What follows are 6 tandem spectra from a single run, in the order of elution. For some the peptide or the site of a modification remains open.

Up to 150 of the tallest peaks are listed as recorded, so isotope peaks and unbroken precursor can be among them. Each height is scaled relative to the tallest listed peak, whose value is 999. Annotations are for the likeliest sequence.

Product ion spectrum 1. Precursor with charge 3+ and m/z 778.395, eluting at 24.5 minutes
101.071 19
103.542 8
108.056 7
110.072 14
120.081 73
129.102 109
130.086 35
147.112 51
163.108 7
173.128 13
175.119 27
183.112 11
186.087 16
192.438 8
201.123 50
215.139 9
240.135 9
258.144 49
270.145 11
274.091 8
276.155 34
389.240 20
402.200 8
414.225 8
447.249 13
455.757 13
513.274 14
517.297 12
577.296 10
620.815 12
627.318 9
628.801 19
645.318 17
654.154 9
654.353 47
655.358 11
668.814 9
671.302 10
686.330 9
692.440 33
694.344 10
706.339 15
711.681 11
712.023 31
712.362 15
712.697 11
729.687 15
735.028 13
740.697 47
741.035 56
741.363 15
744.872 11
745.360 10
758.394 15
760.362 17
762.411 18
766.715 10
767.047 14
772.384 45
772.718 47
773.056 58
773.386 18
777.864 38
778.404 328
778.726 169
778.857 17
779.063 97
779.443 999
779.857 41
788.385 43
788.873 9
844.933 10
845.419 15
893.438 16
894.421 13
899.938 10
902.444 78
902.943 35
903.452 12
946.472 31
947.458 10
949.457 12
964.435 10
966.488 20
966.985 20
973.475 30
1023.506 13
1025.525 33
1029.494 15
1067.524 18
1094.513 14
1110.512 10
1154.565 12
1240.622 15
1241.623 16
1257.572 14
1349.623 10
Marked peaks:
- 147.112: y1
- 276.155: y2
- 389.240: y3
- 517.297: y4
- 654.353: y5
- 455.757: y7^2
- 1025.525: y8
- 513.274: y8^2
- 577.296: y9^2
- 1240.622: y10
- 620.815: y10^2
- 694.344: y11^2
- 744.872: y12^2
- 788.385: y13^2
- 844.933: y14^2
- 902.444: y15^2
- 966.488: y16^2
- 1023.506: y17^2
- 740.697: y19^3
- 201.123: b2
- 402.200: b4
- 645.318: b6
- 758.394: b7
- 845.419: b8
- 946.472: b9
- 1029.494: b18^2
- 129.102: y1-18
- 130.086: y1-17
- 258.144: y2-18
- 447.249: y7-17^2
- 893.438: y15-18^2
- 183.112: b2-18
- 270.145: b3-18
- 627.318: b6-18
- 899.938: b16-18^2
- 173.128: a2
- 772.384: precursor-18^3
- 101.071: imm Q
- 110.072: imm H
- 120.081: imm F
- 655.358: y5+i
- 741.035: y19^3+i
- 741.363: y19^3+2i
- 772.718: precursor-18^3+i
- 773.056: precursor-18^3+2i
- 773.386: precursor-18^3+3i
- 902.943: y15^2+i
- 903.452: y15^2+2i
- 966.985: y16^2+i
- 1241.623: y10+i
Candidate sequences:
1) LSSNKDISTFSQDQKHQIEK | 99%
Mods: none | Formula: C99H161N29O36 | Matched intensity: 38% | Bond coverage: 18 of 19

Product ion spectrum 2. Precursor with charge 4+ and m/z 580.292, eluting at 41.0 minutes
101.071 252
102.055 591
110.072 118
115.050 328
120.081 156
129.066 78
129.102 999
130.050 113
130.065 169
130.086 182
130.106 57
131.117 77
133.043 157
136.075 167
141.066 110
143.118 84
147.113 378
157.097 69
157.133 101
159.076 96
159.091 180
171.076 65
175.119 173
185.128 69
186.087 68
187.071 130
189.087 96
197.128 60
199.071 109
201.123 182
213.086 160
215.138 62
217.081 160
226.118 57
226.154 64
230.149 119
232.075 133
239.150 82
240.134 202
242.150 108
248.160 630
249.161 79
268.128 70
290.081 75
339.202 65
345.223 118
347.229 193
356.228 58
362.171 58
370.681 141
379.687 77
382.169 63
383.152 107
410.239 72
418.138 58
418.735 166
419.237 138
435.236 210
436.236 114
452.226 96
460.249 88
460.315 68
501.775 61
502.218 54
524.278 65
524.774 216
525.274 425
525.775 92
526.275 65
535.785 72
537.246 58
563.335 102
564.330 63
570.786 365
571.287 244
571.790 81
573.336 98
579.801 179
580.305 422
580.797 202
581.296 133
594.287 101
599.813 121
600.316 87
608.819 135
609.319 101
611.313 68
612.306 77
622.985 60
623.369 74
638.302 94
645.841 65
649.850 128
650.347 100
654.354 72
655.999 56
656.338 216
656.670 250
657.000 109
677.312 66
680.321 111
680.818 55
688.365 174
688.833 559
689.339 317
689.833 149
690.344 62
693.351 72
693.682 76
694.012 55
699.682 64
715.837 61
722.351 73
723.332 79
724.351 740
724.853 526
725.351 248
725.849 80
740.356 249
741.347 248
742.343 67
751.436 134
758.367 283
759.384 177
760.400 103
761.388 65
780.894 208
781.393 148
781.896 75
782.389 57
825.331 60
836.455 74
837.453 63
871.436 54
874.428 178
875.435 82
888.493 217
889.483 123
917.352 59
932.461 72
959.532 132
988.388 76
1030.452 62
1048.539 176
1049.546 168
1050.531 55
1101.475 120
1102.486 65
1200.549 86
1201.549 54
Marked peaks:
- 147.113: y1
- 248.160: y2
- 347.229: y3
- 460.315: y4
- 623.369: y5
- 751.436: y6
- 888.493: y7
- 959.532: y8
- 608.819: y10^2
- 688.833: y11^2
- 724.351: y12^2
- 780.894: y13^2
- 356.228: b3
- 758.367: b7
- 379.687: b7^2
- 715.837: b13^2
- 129.102: y1-18
- 130.086: y1-17
- 230.149: y2-18
- 535.785: y9-17^2
- 599.813: y10-18^2
- 239.150: b2-18
- 240.134: b2-17
- 120.081: b2-18^2
- 339.202: b3-17
- 410.239: b4-17
- 524.278: b5-18
- 611.313: b6-18
- 740.356: b7-18
- 741.347: b7-17
- 370.681: b7-18^2
- 101.071: a1
- 157.133: internal-LA-28
- 159.076: internal-AD-28
- 185.128: internal-LA
- 187.071: internal-AD
- 189.087: internal-SE-28
- 199.071: internal-SE-18
- 201.123: internal-VT
- 217.081: internal-SE
- 232.075: internal-AC(+57.02)
- 290.081: internal-C(+57.02)E
- 418.138: internal-C(+57.02)EQ
- 102.055: imm E
- 110.072: imm H
- 133.043: imm C(cam)
- 136.075: imm Y
- 249.161: y2+i
- 600.316: y10-18^2+i
- 609.319: y10^2+i
- 689.339: y11^2+i
- 724.853: y12^2+i
- 725.351: y12^2+2i
- 725.849: y12^2+3i
- 742.343: b7-17+i
- 781.393: y13^2+i
- 781.896: y13^2+2i
Candidate sequences:
1) QKVADSELAC(+57.02)EQAHQYLVTK | 99%
Mods: carbamidomethylation on C10 | Formula: C99H160N28O34S | Matched intensity: 51% | Bond coverage: 13 of 19

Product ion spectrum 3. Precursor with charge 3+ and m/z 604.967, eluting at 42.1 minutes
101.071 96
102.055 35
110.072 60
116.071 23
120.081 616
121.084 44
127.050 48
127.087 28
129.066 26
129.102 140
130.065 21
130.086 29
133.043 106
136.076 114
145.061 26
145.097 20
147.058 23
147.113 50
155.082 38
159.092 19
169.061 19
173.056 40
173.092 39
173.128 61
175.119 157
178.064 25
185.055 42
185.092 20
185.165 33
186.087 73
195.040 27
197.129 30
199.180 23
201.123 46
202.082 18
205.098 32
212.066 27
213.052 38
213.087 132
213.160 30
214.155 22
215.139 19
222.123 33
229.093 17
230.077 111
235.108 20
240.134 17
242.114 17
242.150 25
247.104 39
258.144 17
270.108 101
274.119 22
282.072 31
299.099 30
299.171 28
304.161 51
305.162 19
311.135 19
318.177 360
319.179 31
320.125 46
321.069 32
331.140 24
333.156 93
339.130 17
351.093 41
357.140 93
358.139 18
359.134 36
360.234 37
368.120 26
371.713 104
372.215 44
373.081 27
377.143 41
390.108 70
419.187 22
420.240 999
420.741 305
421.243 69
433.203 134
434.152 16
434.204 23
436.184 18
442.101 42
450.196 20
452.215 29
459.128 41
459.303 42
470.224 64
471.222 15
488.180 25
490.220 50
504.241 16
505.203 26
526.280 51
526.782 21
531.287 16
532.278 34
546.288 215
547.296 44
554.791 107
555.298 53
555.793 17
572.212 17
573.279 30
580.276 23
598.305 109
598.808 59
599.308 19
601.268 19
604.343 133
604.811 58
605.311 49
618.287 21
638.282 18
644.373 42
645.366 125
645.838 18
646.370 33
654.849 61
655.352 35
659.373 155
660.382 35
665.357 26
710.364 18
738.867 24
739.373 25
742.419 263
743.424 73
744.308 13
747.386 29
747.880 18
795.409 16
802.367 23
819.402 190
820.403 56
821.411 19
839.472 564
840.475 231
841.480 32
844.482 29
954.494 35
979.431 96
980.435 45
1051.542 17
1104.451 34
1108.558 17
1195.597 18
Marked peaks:
- 175.119: y1
- 360.234: y3
- 459.303: y4
- 645.366: y6
- 742.419: y7
- 371.713: y7^2
- 839.472: y8
- 420.240: y8^2
- 954.494: y9
- 1051.542: y10
- 526.280: y10^2
- 554.791: y11^2
- 1195.597: y12
- 598.305: y12^2
- 654.849: y13^2
- 747.386: y15^2
- 173.056: b2
- 320.125: b3
- 377.143: b4
- 505.203: b5
- 618.287: b6
- 645.838: y13-18^2
- 710.364: y14-17^2
- 359.134: b4-18
- 488.180: b5-17
- 145.061: a2
- 127.087: internal-GP-28
- 155.082: internal-GP
- 173.128: internal-LS-28
- 185.092: internal-PD-28
- 186.087: internal-GQ
- 201.123: internal-LS
- 205.098: internal-FG
- 213.087: internal-PD
- 214.155: internal-QL-28
- 240.134: internal-LSG-18
- 242.114: internal-SGP
- 242.150: internal-QL
- 258.144: internal-LSG
- 270.108: internal-GPD
- 299.171: internal-GQL
- 333.156: internal-FGQ
- 357.140: internal-SGPD
- 101.071: imm Q
- 102.055: imm E
- 120.081: imm F
- 121.084: imm F+i
- 372.215: y7^2+i
- 420.741: y8^2+i
- 421.243: y8^2+2i
- 526.782: y10^2+i
- 598.808: y12^2+i
- 599.308: y12^2+2i
- 646.370: y6+i
- 655.352: y13^2+i
- 743.424: y7+i
- 840.475: y8+i
- 841.480: y8+2i
Candidate sequences:
1) GDFGQLSGPDPPGEVGKR | 99%
Mods: none | Formula: C78H121N23O27 | Matched intensity: 57% | Bond coverage: 14 of 17

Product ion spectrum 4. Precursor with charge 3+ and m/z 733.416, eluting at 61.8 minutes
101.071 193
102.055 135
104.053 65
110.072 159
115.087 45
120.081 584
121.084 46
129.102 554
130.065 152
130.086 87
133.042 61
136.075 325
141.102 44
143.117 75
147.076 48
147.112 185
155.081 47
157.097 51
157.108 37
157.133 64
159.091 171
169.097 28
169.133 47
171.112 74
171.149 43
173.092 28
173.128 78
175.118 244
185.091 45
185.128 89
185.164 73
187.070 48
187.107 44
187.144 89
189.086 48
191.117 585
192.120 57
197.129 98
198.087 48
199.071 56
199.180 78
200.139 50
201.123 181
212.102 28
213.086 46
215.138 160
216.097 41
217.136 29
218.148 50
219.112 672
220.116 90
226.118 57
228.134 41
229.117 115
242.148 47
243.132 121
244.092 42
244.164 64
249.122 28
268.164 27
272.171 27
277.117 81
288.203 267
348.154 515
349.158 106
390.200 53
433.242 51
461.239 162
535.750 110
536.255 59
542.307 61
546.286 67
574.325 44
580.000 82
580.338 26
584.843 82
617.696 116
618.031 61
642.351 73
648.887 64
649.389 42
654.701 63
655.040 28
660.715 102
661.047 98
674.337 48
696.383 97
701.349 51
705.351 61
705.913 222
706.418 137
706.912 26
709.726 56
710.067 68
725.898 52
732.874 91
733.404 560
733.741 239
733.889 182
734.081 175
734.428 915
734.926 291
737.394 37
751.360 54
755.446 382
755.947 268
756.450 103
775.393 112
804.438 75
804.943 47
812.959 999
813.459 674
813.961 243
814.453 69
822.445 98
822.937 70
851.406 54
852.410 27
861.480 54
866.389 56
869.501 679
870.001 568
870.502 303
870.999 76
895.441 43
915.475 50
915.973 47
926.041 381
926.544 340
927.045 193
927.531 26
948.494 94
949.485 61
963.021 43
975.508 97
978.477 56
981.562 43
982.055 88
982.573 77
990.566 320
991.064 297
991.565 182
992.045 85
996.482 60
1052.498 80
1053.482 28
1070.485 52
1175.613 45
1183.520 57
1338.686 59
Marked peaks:
- 175.118: y1
- 288.203: y2
- 642.351: y5
- 584.843: y10^2
- 648.887: y11^2
- 705.913: y12^2
- 755.446: y13^2
- 812.959: y14^2
- 869.501: y15^2
- 926.041: y16^2
- 617.696: y16^3
- 990.566: y17^2
- 660.715: y17^3
- 219.112: b2
- 348.154: b3
- 461.239: b4
- 574.325: b5
- 157.108: y1-18
- 804.438: y14-17^2
- 981.562: y17-18^2
- 982.055: y17-17^2
- 191.117: a2
- 433.242: a4
- 143.117: internal-GL-28
- 171.112: internal-GL
- 201.123: internal-ID-28
- 215.138: internal-EL-28
- 226.118: internal-PQ
- 229.117: internal-ID
- 243.132: internal-EL
- 249.122: internal-FE-28
- 277.117: internal-FE
- 390.200: internal-FEL
- 101.071: imm Q
- 102.055: imm E
- 120.081: imm F
- 121.084: imm F+i
- 192.120: a2+i
- 220.116: b2+i
- 349.158: b3+i
- 618.031: y16^3+i
- 649.389: y11^2+i
- 661.047: y17^3+i
- 706.418: y12^2+i
- 755.947: y13^2+i
- 756.450: y13^2+2i
- 804.943: y14-17^2+i
- 813.459: y14^2+i
- 813.961: y14^2+2i
- 870.001: y15^2+i
- 870.502: y15^2+2i
- 870.999: y15^2+3i
- 926.544: y16^2+i
- 927.045: y16^2+2i
- 991.064: y17^2+i
- 991.565: y17^2+2i
Candidate sequences:
1) AFELIDVNKTGLVRPQELR | 99%
Mods: none | Formula: C98H164N28O29 | Matched intensity: 58% | Bond coverage: 11 of 18

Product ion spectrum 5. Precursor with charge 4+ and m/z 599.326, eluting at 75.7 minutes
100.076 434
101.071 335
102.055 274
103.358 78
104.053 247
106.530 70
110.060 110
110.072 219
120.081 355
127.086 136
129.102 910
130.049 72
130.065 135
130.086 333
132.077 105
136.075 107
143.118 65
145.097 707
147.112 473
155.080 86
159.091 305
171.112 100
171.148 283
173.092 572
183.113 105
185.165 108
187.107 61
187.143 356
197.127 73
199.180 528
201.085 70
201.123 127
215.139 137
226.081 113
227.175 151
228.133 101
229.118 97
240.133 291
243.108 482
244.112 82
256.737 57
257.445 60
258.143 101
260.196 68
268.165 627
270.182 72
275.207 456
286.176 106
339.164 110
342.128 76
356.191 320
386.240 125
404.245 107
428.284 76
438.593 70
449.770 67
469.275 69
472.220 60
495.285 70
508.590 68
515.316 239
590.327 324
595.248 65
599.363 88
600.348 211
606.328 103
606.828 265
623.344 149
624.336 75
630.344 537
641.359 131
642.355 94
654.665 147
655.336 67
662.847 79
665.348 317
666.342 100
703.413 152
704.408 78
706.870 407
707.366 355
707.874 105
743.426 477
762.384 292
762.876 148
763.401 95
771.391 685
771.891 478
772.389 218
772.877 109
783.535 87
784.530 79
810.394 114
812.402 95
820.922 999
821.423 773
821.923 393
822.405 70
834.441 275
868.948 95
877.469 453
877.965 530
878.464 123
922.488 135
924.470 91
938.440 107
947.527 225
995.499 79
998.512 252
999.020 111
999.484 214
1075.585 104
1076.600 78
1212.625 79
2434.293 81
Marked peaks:
- 147.112: y1
- 275.207: y2
- 404.245: y3
- 590.327: y4
- 703.413: y5
- 834.441: y6
- 947.527: y7
- 1075.585: y8
- 606.828: y9^2
- 706.870: y11^2
- 771.391: y12^2
- 820.922: y13^2
- 877.469: y14^2
- 998.512: y16^2
- 173.092: b2
- 286.176: b3
- 641.359: b6
- 129.102: y1-18
- 130.086: y1-17
- 386.240: y3-18
- 662.847: y10-17^2
- 762.384: y12-18^2
- 762.876: y12-17^2
- 812.402: y13-17^2
- 868.948: y14-17^2
- 155.080: b2-18
- 268.165: b3-18
- 495.285: b5-18
- 623.344: b6-18
- 624.336: b6-17
- 145.097: a2
- 187.143: internal-TL-28
- 197.127: internal-TL-18
- 199.180: internal-LL-28
- 201.085: internal-EA
- 201.123: internal-VE-28
- 215.139: internal-TL
- 227.175: internal-LL
- 228.133: internal-LN
- 229.118: internal-VE
- 240.133: internal-EK-18
- 243.108: internal-NQ
- 258.143: internal-EK
- 356.191: internal-LNQ
- 469.275: internal-LLNQ
- 101.071: imm Q
- 102.055: imm E
- 104.053: imm M
- 110.072: imm H
- 159.091: imm W
- 244.112: internal-NQ+i
- 707.366: y11^2+i
- 707.874: y11^2+2i
- 771.891: y12^2+i
- 772.389: y12^2+2i
- 821.423: y13^2+i
- 821.923: y13^2+2i
- 877.965: y14^2+i
- 878.464: y14^2+2i
- 999.020: y16^2+i
Candidate sequences:
1) ATLLNQLVEAEHQIMLWEKK | 99%
Mods: none | Formula: C108H176N28O31S | Matched intensity: 71% | Bond coverage: 16 of 19

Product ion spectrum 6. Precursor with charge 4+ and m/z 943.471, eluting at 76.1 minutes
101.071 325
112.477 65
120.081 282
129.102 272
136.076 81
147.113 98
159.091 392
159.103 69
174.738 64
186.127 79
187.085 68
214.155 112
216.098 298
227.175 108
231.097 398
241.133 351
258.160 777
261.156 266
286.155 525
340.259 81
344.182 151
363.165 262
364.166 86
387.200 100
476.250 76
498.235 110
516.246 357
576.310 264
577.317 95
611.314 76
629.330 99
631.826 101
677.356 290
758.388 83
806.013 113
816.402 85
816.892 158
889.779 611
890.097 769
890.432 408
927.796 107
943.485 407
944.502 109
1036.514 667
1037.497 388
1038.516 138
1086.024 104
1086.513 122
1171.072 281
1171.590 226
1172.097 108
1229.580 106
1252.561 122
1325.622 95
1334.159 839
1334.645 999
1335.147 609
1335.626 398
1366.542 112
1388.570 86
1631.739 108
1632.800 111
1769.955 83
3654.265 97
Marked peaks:
- 147.113: y1
- 261.156: y2
- 576.310: y5
- 677.356: y6
- 1036.514: y9
- 1252.561: y11
- 1037.497: y18^2
- 1086.024: y19^2
- 1171.072: y21^2
- 1334.159: y24^2
- 889.779: y24^3
- 286.155: b2
- 387.200: b3
- 516.246: b4
- 629.330: b5
- 129.102: y1-18
- 1325.622: y24-17^2
- 498.235: b4-18
- 611.314: b5-18
- 758.388: b6-18
- 258.160: a2
- 216.098: internal-SQ
- 231.097: internal-TE
- 344.182: internal-TEI
- 363.165: internal-FSQ
- 476.250: internal-IFSQ
- 101.071: imm Q
- 120.081: imm F
- 159.091: imm W
- 364.166: internal-FSQ+i
- 577.317: y5+i
Candidate sequences:
1) WVTEIFSQIPNN(+0.98)GLPRPNFGHLTDPFDTPAFNK | 75%
2) WVTEIFSQIPN(+0.98)NGLPRPNFGHLTDPFDTPAFNK | 15%

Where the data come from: Sample species: Homo sapiens. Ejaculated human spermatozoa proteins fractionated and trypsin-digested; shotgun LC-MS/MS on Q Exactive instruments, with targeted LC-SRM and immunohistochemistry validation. Experimental condition: material: ejaculated spermatozoa. Proteins were subjected to digestion with trypsin. Precursor fragmentation: HCD.